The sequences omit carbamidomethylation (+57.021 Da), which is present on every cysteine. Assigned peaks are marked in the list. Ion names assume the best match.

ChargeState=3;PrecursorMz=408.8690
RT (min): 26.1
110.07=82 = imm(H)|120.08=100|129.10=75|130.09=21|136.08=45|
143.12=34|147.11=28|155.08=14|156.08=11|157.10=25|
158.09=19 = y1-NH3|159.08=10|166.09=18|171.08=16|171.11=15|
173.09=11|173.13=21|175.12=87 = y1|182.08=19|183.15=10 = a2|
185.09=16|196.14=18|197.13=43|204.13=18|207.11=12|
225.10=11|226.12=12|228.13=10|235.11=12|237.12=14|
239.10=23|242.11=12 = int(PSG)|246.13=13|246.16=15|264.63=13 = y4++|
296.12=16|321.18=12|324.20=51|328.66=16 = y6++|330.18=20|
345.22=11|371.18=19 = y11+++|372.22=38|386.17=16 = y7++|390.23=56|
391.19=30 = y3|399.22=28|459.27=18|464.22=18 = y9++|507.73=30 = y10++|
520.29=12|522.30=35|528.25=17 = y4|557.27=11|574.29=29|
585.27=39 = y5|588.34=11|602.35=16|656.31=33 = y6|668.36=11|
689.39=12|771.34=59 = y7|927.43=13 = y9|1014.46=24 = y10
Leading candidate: IPSGVDAGHSER - 99%
Modifications: none
Chemical formula: C50H81N17O19
Calculated mass: 1223.5895 Da
Precursor error: -3.5 ppm
Share of listed intensity explained: 34%
Backbone bonds with an ion: 9 of 11
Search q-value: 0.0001
Source protein: Alpha-crystallin A chain (CRYAA, P02470)
Taxon: Bos taurus
Precursor neutral mass: 1223.585 Da
Residues the ladder does not order: G4-V5, S10-E11

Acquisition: Sampled organism(s): Bos taurus. Sample conditions: material: rod outer segment membranes. The digestion used trypsin. The fragmentation method was HCD, and the measurements were made on Orbitrap Exploris 480.